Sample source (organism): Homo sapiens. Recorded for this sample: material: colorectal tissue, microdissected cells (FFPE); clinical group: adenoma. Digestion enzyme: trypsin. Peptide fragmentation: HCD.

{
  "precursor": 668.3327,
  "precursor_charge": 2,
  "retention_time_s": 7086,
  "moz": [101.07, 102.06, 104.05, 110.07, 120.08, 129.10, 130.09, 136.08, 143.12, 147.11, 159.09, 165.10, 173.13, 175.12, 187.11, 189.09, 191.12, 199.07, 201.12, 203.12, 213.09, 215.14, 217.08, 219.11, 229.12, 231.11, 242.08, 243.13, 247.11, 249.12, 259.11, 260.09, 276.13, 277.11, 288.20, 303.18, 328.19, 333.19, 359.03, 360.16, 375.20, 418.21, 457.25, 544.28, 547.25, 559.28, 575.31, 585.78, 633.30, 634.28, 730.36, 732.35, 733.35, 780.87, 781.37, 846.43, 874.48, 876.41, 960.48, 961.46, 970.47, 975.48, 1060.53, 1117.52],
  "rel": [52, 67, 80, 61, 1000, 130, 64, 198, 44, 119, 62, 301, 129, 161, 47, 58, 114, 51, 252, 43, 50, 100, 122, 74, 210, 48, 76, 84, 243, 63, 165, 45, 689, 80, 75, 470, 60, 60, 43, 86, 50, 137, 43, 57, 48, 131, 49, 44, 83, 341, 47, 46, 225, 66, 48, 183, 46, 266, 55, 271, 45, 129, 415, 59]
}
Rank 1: FQVDLVSEN(+0.98)AGR
Posterior probability: 0.99
Modified residues: deamidation on N9; Calculated mass: 1334.6466 Da; Precursor error: +3.1 ppm; Backbone bonds with an ion: 9 of 11; Source protein: Solute carrier family 12 member 2 (SLC12A2, P55011); Taxon: Homo sapiens; Order not shown by the fragments: F1-Q2, A10-G11
Fragment matches: 120.08: F immonium | 276.13: b2 | 303.18: y3 | 1060.53: y10 | 634.28: y6 | 961.46: y9 | 201.12: int(DL-CO) | 733.35: y7 | 229.12: int(DL) | 846.43: y8 | 259.11: b2-NH3 | 175.12: y1 | 418.21: y4 | 217.08: int(SE) | 102.06: E immonium | 328.19: int(VDL) | 189.09: int(SE-CO) | 101.07: Q immonium | 199.07: int(SE-H2O) | 375.20: b3 | 547.25: y5 | 187.11: int(VS)